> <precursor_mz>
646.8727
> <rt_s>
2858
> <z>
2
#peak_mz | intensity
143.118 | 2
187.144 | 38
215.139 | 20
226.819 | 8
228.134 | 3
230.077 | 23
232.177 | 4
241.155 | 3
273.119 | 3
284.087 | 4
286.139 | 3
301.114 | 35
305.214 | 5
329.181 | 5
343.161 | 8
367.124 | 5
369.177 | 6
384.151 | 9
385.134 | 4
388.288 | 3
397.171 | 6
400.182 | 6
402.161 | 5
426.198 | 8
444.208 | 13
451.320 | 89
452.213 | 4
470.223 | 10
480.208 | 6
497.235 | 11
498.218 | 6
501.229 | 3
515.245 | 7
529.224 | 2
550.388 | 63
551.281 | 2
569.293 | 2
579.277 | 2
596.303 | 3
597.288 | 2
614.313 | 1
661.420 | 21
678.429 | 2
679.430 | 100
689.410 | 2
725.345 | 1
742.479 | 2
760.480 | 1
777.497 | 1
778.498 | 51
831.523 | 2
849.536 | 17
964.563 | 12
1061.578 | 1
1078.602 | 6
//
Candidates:
1) TLNDAVEVK(tmtpro), confident, 99%
PTMs: a TMTpro tag on K9; Error: +0.0 ppm; Bonds covered: 7 of 8; Precursor neutral mass: 1291.731 Da; Order not fixed by the main ion series: T1-L2
Peaks accounted for: 679.430: y(3) | 451.320: y(1) | 550.388: y(2) | 778.498: y(4) | 187.144: a(2) | 301.114: int NDA | 230.077: int ND | 661.420: y(3)-H2O | 215.139: b(2) | 849.536: y(5) | 444.208: b(4) | 964.563: y(6) | 497.235: b(5)-H2O | 343.161: int LND | 426.198: b(4)-H2O | 515.245: b(5) | 400.182: int NDAV | 1078.602: y(7) | 498.218: b(5)-NH3 | 329.181: b(3) | 305.214: tag ion | 596.303: b(6)-H2O | 228.134: int LN | 286.139: int DAV | 597.288: b(6)-NH3 | 831.523: y(5)-H2O | 614.313: b(6) | 1061.578: y(7)-NH3 | 725.345: b(7)-H2O

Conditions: Enzymatic digestion was performed using trypsin. Analysis was carried out on Orbitrap Fusion Lumos.